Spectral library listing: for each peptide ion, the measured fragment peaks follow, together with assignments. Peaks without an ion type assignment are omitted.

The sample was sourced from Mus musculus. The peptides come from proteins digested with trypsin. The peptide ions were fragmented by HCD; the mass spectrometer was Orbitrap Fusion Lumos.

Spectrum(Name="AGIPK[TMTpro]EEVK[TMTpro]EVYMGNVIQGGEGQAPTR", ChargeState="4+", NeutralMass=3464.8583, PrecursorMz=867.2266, mz_array=[136.08, 175.12, 186.09, 187.07, 242.15, 271.14, 303.11, 305.21, 356.19, 373.22, 402.18, 444.26, 491.74, 530.36, 562.35, 629.34, 659.41, 758.38, 780.99, 788.45, 790.47, 815.40, 845.51, 872.42, 895.04, 976.57, 982.47, 983.46, 1000.48, 1113.56, 1127.62, 1177.15, 1383.70], intensity_array=[5, 8, 4, 5, 7, 4, 6, 8, 12, 18, 5, 15, 13, 7, 6, 28, 9, 8, 10, 11, 4, 24, 21, 100, 24, 9, 11, 29, 75, 39, 14, 7, 7], ann=["immonium Y", "y1", "internal QG", "internal GE", "b3", "internal GNV", "internal MGN", "cleaved tag", "y3-NH3", "y3", "internal MGNV", "y4", "y10-H2O 2+", "internal PK[TMTpro]", "internal K[TMTpro]E", "y6", "internal PK[TMTpro]E", "y7", "b9 2+", "internal PK[TMTpro]EE", "internal K[TMTpro]EEV", "y8", "b10 2+", "y9", "b11 2+", "b12 2+", "y10-H2O", "y10-NH3", "y10", "y11", "b15 2+", "b16 2+", "y14"])
Chance of being right: 0.99

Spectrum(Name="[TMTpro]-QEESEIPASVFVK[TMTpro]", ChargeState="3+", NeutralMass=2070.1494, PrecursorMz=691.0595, mz_array=[102.06, 120.08, 141.10, 159.11, 169.10, 187.11, 199.07, 217.08, 219.15, 238.12, 247.14, 256.13, 305.22, 334.18, 355.20, 433.27, 451.32, 502.27, 517.32, 526.33, 550.39, 562.32, 663.37, 697.46, 760.38, 778.39, 796.53, 879.44, 883.56, 889.42, 907.43, 954.60, 992.52, 1002.51, 1020.52, 1051.65, 1188.61, 1257.63], intensity_array=[6, 7, 9, 2, 15, 3, 6, 4, 6, 38, 3, 18, 5, 2, 5, 11, 71, 4, 1, 3, 48, 9, 1, 56, 9, 13, 7, 10, 9, 9, 100, 4, 8, 2, 70, 11, 2, 5], ann=["immonium E", "immonium F", "internal PA-CO", "internal SV-CO", "internal PA", "internal SV", "internal ES-H2O", "internal ES", "internal VF-CO", "internal PAS-H2O", "internal VF", "internal PAS", "cleaved tag", "internal SVF", "internal PASV", "b1", "y1", "internal PASVF", "y7-H2O 2+", "y7 2+", "y2", "b2", "a3", "y3", "b4-H2O", "b4", "y4", "a5", "y5", "b5-H2O", "b5", "y6", "a6", "b6-H2O", "b6", "y7", "b8", "b9-H2O"])
Chance of being right: 0.99